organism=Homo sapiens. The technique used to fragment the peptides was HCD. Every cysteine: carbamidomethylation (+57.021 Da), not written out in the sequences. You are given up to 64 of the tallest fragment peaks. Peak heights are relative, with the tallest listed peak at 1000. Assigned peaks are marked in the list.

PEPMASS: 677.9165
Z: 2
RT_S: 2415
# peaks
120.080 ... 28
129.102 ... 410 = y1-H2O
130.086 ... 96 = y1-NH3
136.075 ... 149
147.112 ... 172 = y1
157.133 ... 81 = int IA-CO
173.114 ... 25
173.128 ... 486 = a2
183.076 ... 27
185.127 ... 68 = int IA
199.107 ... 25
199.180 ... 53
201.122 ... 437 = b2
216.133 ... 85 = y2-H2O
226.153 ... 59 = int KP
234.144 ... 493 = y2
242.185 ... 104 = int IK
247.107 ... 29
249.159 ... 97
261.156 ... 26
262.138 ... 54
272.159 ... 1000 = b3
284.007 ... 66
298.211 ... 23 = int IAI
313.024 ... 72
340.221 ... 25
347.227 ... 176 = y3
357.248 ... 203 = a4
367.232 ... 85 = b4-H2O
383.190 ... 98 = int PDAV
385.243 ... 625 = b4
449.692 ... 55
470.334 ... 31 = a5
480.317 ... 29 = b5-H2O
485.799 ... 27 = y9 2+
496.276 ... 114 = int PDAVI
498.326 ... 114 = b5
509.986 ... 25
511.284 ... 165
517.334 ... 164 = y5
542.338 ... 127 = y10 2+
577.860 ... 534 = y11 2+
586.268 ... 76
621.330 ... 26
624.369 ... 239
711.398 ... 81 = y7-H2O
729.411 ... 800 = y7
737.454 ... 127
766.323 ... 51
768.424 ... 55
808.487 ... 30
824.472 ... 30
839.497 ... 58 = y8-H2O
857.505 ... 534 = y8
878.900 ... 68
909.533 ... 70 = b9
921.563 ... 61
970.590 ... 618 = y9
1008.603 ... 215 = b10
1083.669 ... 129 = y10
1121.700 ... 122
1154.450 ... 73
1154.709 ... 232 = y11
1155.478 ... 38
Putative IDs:
* SIAIIKPDAVISK	99%
Mods: none; Elemental formula: C62H111N15O18; Calculated mass: 1353.8232 Da; Mass error: -3.5 ppm; Explained intensity: 82%; Organism: Homo sapiens; Precursor neutral mass: 1353.818 Da